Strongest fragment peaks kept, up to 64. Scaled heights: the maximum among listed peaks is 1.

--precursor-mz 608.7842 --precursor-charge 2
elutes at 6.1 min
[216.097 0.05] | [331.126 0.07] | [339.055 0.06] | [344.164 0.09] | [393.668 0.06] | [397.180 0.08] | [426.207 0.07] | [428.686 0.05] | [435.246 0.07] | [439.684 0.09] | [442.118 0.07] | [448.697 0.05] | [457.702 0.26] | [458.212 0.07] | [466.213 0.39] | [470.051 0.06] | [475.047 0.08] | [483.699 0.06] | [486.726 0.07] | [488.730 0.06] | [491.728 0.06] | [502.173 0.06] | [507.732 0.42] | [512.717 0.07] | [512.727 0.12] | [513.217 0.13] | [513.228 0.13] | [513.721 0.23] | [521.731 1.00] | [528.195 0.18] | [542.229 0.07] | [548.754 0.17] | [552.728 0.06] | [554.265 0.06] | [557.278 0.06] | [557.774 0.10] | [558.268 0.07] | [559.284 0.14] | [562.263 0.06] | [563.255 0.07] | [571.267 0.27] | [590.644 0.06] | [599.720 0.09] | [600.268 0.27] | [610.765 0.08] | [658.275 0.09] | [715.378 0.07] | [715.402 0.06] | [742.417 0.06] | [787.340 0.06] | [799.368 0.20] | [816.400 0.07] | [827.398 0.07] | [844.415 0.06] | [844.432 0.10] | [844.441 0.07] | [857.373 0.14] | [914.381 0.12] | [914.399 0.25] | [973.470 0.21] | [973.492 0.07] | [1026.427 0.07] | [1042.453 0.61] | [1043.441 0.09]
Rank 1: NEEERAGAGQVG
Estimated probability: 99%
Could also be: -
PTMs: none
Elemental formula: C47H77N17O21
Error: +4.8 ppm
Share of listed intensity explained: 50%
Backbone bonds with an ion: 9 of 11
Matched peaks:
m/z 216.097: a2
m/z 393.668: b7(2+)
m/z 448.697: b9-H2O(2+)
m/z 457.702: b9(2+)
m/z 502.173: b4
m/z 512.727: b10-H2O(2+)
m/z 513.217: b10-NH3(2+)
m/z 513.228: b10-H2O(2+)+i
m/z 521.731: b10(2+)
m/z 559.284: y7
m/z 562.263: b11-H2O(2+)
m/z 571.267: b11(2+)
m/z 600.268: precursor-NH3(2+)
m/z 658.275: b5
m/z 715.378: y8
m/z 827.398: y9-NH3
m/z 844.432: y9
m/z 857.373: b8
m/z 914.399: b9
m/z 973.470: y10
m/z 1042.453: b10

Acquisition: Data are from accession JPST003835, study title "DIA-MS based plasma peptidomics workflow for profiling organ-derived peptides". Organism of origin: Mus musculus. Conditions of this sample: material: pancreas; extract: endogenous peptide extract. Protease treatment was omitted before the peptides were measured. Note that the instrument was timsTOF HT.